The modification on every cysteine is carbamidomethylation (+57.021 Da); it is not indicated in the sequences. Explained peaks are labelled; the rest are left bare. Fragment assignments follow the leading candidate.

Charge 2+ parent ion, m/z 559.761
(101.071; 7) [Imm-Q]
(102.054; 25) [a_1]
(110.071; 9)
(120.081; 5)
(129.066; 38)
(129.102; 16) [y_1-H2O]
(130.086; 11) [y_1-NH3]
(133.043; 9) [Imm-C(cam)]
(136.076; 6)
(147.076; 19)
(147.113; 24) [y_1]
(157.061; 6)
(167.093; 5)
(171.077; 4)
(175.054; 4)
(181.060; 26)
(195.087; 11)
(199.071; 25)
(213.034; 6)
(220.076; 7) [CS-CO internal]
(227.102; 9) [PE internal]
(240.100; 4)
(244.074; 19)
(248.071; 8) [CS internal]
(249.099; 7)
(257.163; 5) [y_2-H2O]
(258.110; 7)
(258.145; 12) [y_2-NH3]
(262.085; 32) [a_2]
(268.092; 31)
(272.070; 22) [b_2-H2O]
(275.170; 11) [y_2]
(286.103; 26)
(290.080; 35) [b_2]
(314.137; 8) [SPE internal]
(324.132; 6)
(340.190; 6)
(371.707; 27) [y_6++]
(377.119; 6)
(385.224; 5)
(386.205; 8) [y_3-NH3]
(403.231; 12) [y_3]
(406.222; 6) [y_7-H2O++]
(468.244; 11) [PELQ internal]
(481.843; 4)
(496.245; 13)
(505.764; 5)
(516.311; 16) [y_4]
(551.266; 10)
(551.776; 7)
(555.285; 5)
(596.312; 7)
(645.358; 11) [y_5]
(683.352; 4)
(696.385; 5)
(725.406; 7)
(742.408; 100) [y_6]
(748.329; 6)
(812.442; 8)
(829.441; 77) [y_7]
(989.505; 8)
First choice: (+42.01)-SCSPELQQK
Reliability: 0.99
Modified residues: acetylation on the N-terminus | Calculated monoisotopic mass: 1117.5074 Da | Matched intensity: 58% | Source protein: Carbonyl reductase [NADPH] 1 (CBR1, P16152) | Taxon: Homo sapiens | Neutral mass: 1117.507 Da | Stretches of unproven order: S1-C2

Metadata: Sample source (organism): Homo sapiens. Cleaved with trypsin. Precursors were fragmented using HCD.